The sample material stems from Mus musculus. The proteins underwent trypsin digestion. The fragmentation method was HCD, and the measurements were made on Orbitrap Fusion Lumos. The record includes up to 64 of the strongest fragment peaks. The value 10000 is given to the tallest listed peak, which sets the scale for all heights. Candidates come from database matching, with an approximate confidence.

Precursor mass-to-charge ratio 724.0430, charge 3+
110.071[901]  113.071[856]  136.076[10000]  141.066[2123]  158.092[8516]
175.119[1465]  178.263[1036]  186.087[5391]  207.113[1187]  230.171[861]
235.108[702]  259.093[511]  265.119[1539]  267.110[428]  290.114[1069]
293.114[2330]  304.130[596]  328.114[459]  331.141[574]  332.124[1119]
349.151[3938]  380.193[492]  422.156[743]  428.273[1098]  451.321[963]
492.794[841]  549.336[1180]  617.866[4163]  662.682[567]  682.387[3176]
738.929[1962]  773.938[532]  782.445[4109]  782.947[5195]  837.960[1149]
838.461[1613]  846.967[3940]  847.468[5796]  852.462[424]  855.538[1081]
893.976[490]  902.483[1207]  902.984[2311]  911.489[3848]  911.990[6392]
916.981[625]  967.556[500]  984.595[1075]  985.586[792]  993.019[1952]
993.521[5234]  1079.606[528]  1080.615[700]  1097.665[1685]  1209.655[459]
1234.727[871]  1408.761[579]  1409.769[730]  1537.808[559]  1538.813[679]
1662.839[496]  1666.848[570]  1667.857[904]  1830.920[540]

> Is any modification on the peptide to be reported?
Yes - a TMTpro tag on K14.

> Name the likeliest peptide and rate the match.
* NAYEESLEHLETFK(tmtpro)R | confident, 99%

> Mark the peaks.
immonium H 110.071
immonium Y 136.076
a2 158.092
y1 175.119
b2 186.087
internal AY-CO 207.113
internal AY 235.108
internal EE 259.093
internal YE-CO 265.119
internal EH 267.110
internal YE 293.114
b3-H2O 331.141
b3-NH3 332.124
b3 349.151
internal LEH 380.193
internal YEE 422.156
y4++ 428.273
y5++ 492.794
y6++ 549.336
y7++ 617.866
y8++ 682.387
y9++ 738.929
y10-NH3++ 773.938
y10++ 782.445
y10++ isotope 782.947
y11-H2O++ 837.960
y11-NH3++ 838.461
y11++ 846.967
y11++ isotope 847.468
y4 855.538
y12-H2O++ 902.483
y12-H2O++ isotope 902.984
y12++ 911.489
y12++ isotope 911.990
y5-NH3 967.556
y13++ 993.019
y6 1097.665
y7 1234.727